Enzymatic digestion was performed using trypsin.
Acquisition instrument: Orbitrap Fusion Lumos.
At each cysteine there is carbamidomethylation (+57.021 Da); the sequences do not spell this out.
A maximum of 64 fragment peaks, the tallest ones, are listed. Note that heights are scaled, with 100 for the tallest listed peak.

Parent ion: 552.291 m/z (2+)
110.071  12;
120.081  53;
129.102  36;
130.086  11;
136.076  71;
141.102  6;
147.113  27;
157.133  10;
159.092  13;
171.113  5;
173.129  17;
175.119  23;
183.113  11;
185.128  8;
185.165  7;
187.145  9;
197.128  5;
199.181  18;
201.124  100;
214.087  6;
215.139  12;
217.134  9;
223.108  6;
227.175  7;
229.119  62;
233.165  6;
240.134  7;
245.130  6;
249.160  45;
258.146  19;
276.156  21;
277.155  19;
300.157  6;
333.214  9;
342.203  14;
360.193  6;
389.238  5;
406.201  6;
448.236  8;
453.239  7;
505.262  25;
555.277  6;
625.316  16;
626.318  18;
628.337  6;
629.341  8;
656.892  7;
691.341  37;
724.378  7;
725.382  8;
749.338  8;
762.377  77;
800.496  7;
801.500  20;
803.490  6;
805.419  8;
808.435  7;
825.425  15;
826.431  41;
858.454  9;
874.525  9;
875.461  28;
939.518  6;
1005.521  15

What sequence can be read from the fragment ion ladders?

With a charge of 2+, the precursor at m/z 552.291 amounts to 1102.567 Da as a neutral molecule.

y-ion ladder, read starting at the C-terminus, from H2O plus a proton (19.018):
y1 147.113: +128.095 = K
y3 333.214: +186.101 = perhaps S + V (order unknown)
y4 448.236: +115.022 = D
y5 505.262: +57.026 = G
y6 691.341: +186.079 = W
y7 762.377: +71.036 = A
y8 875.461: +113.084 = L/I
Step from the last y ion to MH+: 228.11 = perhaps D + L/I, or E + V (order unknown)

Here is the b series, read from the N-terminus and starting from a proton (1.007):
b2 229.119: +228.112 = perhaps D + L/I, or E + V, or M + P (order unknown)
b3 342.203: +113.084 = L/I

Reading, N- to C-terminus: [228.112 Da]LAWGD[186.101 Da]K (unresolved stretches are given as masses). Any L could be I.

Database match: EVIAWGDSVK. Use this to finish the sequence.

EV accounts for the 228.112 gap (calc. 228.111).
SV accounts for the 186.101 gap (calc. 186.100).
The peptide's calculated mass is 1102.566 Da.

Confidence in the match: firm
Assignments: 201.124 is a(2); 762.377 is y(7); 229.119 is b(2); 691.341 is y(6); 129.102 is y(1)-H2O; 875.461 is y(8); 147.113 is y(1); 505.262 is y(5); 342.203 is b(3); 159.092 is imm(W); 130.086 is y(1)-NH3; 333.214 is y(3); 448.236 is y(4)